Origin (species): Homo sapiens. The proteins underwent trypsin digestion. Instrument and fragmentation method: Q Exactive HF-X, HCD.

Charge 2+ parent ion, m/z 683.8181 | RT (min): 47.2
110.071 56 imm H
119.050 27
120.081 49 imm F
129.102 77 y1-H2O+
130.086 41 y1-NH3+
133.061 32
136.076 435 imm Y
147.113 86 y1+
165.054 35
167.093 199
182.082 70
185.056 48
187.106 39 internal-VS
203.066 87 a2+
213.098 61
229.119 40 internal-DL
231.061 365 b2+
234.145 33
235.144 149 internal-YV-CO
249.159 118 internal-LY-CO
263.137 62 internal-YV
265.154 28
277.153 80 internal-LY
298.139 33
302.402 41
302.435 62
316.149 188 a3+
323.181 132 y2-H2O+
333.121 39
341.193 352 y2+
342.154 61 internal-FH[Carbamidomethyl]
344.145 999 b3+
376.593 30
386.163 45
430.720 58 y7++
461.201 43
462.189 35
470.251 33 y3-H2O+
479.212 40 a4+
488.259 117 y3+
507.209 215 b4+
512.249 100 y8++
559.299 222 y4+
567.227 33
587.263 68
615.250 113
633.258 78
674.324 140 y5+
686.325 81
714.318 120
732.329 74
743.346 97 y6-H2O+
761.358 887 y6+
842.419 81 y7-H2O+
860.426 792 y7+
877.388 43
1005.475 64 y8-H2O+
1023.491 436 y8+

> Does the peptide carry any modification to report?
Yes: carbamidomethylation on H10.

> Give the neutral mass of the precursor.
1365.622 Da; that is (m/z − 1.00728) times 2.

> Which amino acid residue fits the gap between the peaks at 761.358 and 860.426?
The spacing of 99.068 matches valine (V), whose residue mass is 99.068.

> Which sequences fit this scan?
DDLYVSDAFH[Carbamidomethyl]K (0.90)

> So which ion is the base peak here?
You are looking at b3+ at m/z 344.145, which corresponds to the first 3 residues (DDL), charge 1+.